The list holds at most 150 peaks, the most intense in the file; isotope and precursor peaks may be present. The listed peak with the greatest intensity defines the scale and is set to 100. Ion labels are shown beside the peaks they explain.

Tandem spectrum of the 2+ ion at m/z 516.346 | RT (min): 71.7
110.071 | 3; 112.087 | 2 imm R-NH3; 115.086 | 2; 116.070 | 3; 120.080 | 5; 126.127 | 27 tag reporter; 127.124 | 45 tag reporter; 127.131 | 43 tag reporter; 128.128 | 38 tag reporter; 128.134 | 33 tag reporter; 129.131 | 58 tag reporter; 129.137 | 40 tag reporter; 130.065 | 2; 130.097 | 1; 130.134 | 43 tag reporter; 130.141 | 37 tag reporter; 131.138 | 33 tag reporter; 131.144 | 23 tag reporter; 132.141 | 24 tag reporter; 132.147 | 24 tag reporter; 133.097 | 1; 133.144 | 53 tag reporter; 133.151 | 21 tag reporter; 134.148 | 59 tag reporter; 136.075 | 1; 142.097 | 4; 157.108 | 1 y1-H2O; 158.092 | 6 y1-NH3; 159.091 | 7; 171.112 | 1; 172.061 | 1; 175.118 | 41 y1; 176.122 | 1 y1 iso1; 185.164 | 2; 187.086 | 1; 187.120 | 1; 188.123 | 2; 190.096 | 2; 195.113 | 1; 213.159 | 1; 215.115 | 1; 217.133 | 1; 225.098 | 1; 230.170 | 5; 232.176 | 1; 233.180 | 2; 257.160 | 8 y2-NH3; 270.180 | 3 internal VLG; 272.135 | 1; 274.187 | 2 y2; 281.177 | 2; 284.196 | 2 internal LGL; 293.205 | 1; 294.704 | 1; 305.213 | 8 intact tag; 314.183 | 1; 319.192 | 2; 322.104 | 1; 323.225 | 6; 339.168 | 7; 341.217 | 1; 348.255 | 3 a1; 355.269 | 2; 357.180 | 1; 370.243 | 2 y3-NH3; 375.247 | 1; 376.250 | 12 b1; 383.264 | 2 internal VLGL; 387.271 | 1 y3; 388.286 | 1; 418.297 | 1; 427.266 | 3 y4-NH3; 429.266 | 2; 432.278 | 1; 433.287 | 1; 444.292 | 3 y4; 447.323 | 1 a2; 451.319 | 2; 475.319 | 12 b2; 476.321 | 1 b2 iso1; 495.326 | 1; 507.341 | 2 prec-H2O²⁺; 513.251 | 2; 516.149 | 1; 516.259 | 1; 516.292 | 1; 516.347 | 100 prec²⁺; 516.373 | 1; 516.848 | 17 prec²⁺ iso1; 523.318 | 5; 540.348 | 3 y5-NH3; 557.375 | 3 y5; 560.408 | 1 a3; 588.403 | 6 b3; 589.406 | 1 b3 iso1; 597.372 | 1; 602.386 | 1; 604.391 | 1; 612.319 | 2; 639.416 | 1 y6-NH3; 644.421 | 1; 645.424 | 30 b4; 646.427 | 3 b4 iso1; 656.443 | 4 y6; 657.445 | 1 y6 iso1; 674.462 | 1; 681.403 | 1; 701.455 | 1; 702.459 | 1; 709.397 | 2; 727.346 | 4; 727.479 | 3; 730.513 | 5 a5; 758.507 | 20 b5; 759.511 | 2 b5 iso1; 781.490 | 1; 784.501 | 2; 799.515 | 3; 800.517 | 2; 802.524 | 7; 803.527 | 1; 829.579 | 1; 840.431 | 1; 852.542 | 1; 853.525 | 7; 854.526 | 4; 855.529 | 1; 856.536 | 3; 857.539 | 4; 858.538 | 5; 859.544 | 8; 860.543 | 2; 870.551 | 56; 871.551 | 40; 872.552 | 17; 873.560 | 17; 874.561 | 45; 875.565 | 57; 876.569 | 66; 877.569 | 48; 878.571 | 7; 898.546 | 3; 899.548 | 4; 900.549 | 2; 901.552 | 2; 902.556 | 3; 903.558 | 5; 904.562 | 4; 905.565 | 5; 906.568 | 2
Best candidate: [TMTpro]-AVLGLVR (confidence 0.99)
Chemical formula: C41[13C]7H87N11[15N]2O11
Intensity explained: 62%
Backbone bonds with an ion: 6 of 6
Precursor neutral mass: 1030.677 Da

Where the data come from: Origin (species): Homo sapiens. Proteolysis: trypsin. The instrument was Orbitrap Exploris 480, and the fragmentation method was HCD.